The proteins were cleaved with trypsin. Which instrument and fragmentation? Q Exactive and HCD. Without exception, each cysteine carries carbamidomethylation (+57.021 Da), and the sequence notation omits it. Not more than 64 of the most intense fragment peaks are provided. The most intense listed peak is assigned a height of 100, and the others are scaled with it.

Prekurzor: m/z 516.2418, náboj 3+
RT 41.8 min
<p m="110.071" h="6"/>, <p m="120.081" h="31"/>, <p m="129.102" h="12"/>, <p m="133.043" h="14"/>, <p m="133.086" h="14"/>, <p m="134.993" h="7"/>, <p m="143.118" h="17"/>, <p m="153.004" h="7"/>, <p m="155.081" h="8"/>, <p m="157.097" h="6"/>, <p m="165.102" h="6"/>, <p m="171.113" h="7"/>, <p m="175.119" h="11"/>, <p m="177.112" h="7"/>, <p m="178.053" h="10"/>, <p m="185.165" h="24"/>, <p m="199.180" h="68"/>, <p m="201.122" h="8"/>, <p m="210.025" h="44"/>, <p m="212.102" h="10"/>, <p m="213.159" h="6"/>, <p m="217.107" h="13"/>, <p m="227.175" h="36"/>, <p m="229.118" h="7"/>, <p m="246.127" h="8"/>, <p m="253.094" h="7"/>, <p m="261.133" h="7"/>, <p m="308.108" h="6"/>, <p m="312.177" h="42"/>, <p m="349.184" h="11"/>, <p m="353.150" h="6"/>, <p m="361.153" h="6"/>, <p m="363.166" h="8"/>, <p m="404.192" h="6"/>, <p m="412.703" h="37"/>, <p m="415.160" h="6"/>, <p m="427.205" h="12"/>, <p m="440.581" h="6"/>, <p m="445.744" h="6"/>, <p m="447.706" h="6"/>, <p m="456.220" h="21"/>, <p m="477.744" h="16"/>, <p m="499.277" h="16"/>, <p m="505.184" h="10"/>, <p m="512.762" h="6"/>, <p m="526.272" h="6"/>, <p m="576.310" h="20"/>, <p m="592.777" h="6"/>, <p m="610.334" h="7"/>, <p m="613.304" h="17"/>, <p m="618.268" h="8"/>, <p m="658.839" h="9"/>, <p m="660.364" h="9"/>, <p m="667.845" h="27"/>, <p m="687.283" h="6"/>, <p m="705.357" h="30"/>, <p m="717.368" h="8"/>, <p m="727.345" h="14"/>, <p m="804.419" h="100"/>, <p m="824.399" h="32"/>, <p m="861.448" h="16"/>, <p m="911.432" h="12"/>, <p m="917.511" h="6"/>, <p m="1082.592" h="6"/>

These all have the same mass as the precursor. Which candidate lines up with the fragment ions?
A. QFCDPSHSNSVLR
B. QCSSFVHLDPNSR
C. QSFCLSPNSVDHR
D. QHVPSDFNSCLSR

Answer: C

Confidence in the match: 0.99
Ions assigned:
312.177 → y2
412.703 → y7^2+
824.399 → y7
120.081 → Imm-F
456.220 → y8^2+
613.304 → y5
133.043 → Imm-C(cam)
727.345 → y6
427.205 → y3
911.432 → y8
175.119 → y1
505.184 → b4-H2O
363.166 → b3
618.268 → b5-H2O
110.071 → Imm-H
361.153 → internal CLS
592.777 → y10^2+
526.272 → y4
404.192 → y7-NH3^2+
512.762 → y9^2+
447.706 → y8-NH3^2+